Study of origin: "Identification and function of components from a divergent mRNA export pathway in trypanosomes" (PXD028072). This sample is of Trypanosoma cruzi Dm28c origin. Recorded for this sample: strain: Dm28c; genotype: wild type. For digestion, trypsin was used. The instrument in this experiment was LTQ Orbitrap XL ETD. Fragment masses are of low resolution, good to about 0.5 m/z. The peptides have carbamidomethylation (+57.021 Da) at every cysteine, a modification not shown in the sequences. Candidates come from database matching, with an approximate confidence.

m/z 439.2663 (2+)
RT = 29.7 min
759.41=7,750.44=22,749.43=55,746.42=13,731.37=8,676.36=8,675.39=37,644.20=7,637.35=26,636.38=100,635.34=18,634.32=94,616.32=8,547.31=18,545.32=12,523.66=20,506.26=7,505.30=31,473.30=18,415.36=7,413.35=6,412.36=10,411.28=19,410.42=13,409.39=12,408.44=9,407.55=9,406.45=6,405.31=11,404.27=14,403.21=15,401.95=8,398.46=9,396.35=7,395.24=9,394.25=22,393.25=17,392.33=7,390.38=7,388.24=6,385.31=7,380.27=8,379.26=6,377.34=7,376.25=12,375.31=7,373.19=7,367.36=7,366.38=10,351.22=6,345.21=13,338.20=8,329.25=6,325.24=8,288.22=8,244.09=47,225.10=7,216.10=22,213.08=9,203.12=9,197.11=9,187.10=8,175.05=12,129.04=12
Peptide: KIYQLGR
Certainty: 0.95
Modified residues: none; Elemental formula: C40H68N12O10; Precursor error: -0.1 ppm; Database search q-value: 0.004; Source protein: Ribosomal protein L13 (TCDM_02783, V5B599); Observed mass: 876.518 Da; Stretches of unproven order: L5-G6
Annotation: {"y5": 636.38, "y6": 749.43, "y5 13C": 637.35, "y6 13C": 750.44, "y4": 473.30, "y3": 345.21, "y1": 175.05, "y6^2+": 375.31, "b2-NH3": 225.10, "b3-NH3": 388.24}